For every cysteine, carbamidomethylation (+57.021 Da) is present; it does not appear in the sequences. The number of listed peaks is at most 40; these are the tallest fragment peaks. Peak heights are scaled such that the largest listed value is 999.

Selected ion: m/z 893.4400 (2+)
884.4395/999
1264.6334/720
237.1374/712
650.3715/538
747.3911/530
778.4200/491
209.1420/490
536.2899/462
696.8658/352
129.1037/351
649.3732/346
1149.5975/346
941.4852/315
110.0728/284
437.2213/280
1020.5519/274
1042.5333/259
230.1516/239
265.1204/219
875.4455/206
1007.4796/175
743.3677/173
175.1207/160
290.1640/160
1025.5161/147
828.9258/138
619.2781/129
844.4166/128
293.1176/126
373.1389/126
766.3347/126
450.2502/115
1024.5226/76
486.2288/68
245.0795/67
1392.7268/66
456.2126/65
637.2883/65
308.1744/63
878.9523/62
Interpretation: EYTKDEQLESLFQR
Confidence: 99%
Matched intensity: 52%; Protein: Eukaryotic translation initiation factor 2 subunit 1 (EIF2S1, P05198); Protein positions: 120-133; Neutral mass: 1784.865 Da; Residues the ladder does not order: Q7-L8, S10-L11, F12-Q13
Peaks accounted for:
884.4395/999 prec-H2O^2
1264.6334/720 y10
237.1374/712 unknown
650.3715/538 y5
747.3911/530 y12^2
778.4200/491 unknown
209.1420/490 unknown
536.2899/462 unknown
696.8658/352 y11^2
129.1037/351 unknown
649.3732/346 unknown
1149.5975/346 y9
941.4852/315 unknown
110.0728/284 unknown
437.2213/280 unknown
1020.5519/274 y8
1042.5333/259 unknown
230.1516/239 internal-TK
265.1204/219 a2
875.4455/206 unknown
1007.4796/175 b8
743.3677/173 unknown
175.1207/160 y1
290.1640/160 unknown
1025.5161/147 unknown
828.9258/138 y13^2
619.2781/129 b5-H2O
844.4166/128 unknown
293.1176/126 b2
373.1389/126 internal-DEQ
766.3347/126 b6
450.2502/115 y3
1024.5226/76 unknown
486.2288/68 unknown
245.0795/67 internal-DE
1392.7268/66 y11
456.2126/65 unknown
637.2883/65 b5
308.1744/63 unknown
878.9523/62 unknown

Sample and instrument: Source species: Homo sapiens. Fragmentation type: HCD.